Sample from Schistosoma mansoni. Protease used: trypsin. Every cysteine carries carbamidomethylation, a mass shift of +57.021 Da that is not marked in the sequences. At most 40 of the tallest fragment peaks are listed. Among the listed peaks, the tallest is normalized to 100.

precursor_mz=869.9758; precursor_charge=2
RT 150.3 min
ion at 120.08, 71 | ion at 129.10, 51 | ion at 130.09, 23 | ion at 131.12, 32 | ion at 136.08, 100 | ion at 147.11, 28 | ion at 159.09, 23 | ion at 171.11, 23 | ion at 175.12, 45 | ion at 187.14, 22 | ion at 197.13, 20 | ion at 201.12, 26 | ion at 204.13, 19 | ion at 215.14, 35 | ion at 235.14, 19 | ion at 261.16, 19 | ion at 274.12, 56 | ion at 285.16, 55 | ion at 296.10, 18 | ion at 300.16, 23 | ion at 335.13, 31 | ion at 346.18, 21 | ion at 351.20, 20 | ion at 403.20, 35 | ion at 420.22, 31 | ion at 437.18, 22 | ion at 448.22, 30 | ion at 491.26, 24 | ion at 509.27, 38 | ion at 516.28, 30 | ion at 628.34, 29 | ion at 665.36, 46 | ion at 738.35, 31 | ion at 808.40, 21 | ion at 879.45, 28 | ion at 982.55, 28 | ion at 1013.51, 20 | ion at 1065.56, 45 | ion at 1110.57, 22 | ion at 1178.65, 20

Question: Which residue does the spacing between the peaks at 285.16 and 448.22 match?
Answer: Gap 163.06: tyrosine (Y), residue mass 163.06.

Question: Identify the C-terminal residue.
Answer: Lysine, i.e. K.

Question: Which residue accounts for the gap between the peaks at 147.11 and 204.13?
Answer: A residue mass of 57.02, that of glycine (G), matches the observed gap of 57.02.

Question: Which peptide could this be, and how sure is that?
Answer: IGNYIIGETLGVGTFGK 99%

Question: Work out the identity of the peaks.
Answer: 147.11 y1+ | 204.13 y2+ | 351.20 y3+ | 509.27 y5+ | 665.36 y7+ | 1065.56 y11+ | 1178.65 y12+ | 171.11 b2+ | 285.16 b3+ | 448.22 b4+ | 129.10 y1-H2O+ | 130.09 y1-NH3+ | 491.26 y5-H2O+ | 420.22 a4+ | 187.14 int TL-CO | 197.13 int TL-H2O | 215.14 int TL | 300.16 int IGE | 335.13 int GNY | 120.08 F immonium | 136.08 Y immonium

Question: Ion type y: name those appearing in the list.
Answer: y1, y2, y3, y5, y7, y11 and y12.